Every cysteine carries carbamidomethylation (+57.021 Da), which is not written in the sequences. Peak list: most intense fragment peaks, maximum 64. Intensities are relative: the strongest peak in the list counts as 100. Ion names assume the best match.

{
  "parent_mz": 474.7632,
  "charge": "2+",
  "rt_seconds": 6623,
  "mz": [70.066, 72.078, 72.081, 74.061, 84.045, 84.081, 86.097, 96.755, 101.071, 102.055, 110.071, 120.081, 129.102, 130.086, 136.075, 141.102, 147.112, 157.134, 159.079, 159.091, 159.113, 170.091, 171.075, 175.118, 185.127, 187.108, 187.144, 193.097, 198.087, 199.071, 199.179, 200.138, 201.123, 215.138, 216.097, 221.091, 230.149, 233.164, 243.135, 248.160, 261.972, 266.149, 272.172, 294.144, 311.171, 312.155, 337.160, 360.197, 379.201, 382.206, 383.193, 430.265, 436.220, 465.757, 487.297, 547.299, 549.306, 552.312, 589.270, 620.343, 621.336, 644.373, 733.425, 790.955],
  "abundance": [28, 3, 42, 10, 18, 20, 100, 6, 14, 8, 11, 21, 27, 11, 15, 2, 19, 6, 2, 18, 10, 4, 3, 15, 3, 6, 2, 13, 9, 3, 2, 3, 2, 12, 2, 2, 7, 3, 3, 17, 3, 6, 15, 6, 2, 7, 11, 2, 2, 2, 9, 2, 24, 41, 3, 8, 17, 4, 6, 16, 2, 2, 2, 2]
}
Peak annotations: 147.112 -> y1 +K, 248.160 -> y2 +T, 379.201 -> y3 +M, 436.220 -> y4 +G, 549.306 -> y5 +L, 620.343 -> y6 +A, 733.425 -> y7 +L, 216.097 -> b2 +QS, 129.102 -> y1-H2O, 130.086 -> y1-NH3, 230.149 -> y2-H2O, 266.149 -> y5-H2O(2+), 198.087 -> b2-H2O, 199.071 -> b2-NH3, 311.171 -> b3-H2O, 312.155 -> b3-NH3, 382.206 -> b4-H2O, 383.193 -> b4-NH3, 552.312 -> b6-H2O, 101.071 -> a1, 465.757 -> precursor-H2O(2+), 157.134 -> int LA-CO, 185.127 -> int LA, 201.123 -> int SL, 74.061 -> imm(T), 84.045 -> imm(Q-NH3), 84.081 -> imm(K-NH3), 86.097 -> imm(L/I)
First choice: QSLALGMTK (0.99)
Modified residues: none | Chemical formula: C40H73N11O13S | Theoretical neutral mass: 947.5110 Da | Explained intensity: 58% | Bonds covered: 7 of 8 | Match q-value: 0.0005 | Protein match: Aminopeptidase (TRIADDRAFT_36517, B3S7T8) | Order not fixed by the main ion series: Q1-S2

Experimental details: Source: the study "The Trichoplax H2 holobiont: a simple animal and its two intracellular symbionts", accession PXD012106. Organism of origin: Trichoplax sp. H2. Sample conditions: material: whole animals. The protease here was trypsin. How were the spectra acquired? On Q Exactive, using HCD.